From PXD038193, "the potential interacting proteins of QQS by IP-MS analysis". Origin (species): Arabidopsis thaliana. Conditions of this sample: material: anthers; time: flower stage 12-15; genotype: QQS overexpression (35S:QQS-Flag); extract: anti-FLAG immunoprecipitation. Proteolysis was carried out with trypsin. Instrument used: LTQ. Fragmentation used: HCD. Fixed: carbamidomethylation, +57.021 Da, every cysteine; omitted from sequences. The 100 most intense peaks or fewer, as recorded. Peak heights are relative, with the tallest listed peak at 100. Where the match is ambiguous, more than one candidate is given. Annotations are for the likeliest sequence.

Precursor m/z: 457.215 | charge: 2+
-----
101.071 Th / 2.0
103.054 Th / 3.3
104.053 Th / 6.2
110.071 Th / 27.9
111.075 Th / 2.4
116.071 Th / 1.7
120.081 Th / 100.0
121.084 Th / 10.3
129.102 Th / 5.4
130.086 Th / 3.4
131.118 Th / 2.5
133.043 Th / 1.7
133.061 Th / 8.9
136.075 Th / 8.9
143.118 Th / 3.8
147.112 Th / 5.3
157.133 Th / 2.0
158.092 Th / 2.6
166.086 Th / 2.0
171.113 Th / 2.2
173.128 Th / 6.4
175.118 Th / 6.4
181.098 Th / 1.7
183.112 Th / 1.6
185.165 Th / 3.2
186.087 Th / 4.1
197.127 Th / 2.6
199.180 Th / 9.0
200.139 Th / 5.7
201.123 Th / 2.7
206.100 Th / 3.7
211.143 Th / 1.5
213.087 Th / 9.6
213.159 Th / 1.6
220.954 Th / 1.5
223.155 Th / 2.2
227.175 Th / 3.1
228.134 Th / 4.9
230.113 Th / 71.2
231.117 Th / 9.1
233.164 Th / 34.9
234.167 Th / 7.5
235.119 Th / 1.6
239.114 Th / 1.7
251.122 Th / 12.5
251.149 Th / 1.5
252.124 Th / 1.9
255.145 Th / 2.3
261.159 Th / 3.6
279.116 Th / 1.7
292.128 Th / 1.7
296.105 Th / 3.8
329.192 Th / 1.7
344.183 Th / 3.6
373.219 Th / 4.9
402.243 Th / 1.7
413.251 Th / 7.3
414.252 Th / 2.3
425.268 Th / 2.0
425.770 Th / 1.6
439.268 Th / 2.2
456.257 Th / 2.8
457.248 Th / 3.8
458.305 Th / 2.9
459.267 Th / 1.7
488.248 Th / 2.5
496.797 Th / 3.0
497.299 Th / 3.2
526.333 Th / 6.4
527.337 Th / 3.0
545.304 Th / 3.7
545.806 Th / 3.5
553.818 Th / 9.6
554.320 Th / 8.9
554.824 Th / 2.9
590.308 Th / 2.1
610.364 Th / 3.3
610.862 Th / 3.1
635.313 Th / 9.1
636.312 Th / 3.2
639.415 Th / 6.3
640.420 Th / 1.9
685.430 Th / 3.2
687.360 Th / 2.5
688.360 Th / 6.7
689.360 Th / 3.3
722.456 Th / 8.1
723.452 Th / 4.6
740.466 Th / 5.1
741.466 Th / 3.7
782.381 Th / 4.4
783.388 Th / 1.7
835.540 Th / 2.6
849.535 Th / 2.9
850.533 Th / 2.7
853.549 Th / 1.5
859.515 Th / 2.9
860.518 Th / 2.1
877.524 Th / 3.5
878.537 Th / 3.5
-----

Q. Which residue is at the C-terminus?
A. The residue is arginine (R).

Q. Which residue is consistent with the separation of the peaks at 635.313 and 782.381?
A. Difference 147.068, in line with phenylalanine (F) (residue mass 147.068).

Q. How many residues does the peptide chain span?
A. 7 residues long.

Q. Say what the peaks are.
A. y1 at 175.118; y3 at 373.219; y4 at 488.248; y5 at 635.313; y6 at 782.381; b2 at 279.116; y1-NH3 at 158.092; y2-NH3 at 255.145; a2 at 251.122; imm M at 104.053; imm F at 120.081; imm F isotope at 121.084; a2 isotope at 252.124; y5 isotope at 636.312; y6 isotope at 783.388

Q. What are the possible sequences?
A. MFFDTPR - 99%

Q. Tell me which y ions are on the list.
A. y1, y3, y4, y5 and y6.

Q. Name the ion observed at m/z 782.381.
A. It is y6 at m/z 782.381: the last 6 residues (FFDTPR), charge 1+.